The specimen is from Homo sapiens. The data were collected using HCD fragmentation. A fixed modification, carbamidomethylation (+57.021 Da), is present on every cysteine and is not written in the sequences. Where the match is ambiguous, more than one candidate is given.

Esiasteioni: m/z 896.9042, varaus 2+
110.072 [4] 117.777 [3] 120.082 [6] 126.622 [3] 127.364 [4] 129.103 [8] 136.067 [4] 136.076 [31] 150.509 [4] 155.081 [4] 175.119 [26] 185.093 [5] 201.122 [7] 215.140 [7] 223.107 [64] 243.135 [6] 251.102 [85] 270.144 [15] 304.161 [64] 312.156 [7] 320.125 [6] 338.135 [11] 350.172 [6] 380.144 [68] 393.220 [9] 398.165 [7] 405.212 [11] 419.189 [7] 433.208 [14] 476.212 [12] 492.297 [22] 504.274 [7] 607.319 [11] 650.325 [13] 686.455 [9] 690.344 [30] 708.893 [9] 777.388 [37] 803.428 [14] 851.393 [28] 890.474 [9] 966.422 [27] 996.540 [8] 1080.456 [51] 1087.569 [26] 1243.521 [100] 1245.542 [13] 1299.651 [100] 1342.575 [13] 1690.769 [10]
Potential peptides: {"LSSYVYNDEDDVFAR": "99%"}
Modifications: none | Calculated monoisotopic mass: 1791.7952 Da | Mass error: -0.7 ppm | Explained intensity: 37% | Cleavages seen: 10 of 14 | Species: Homo sapiens
Marked peaks:
120.08,Imm-F
136.08,Imm-Y
175.12,y1
201.12,b2
270.14,b3-H2O
320.13,int SSY-H2O
338.14,int SSY
350.17,int SYV
393.22,y3
433.21,b4-H2O
492.30,y4
607.32,y5
851.39,y7
966.42,y8
1080.46,y9
1243.52,y10
1342.58,y11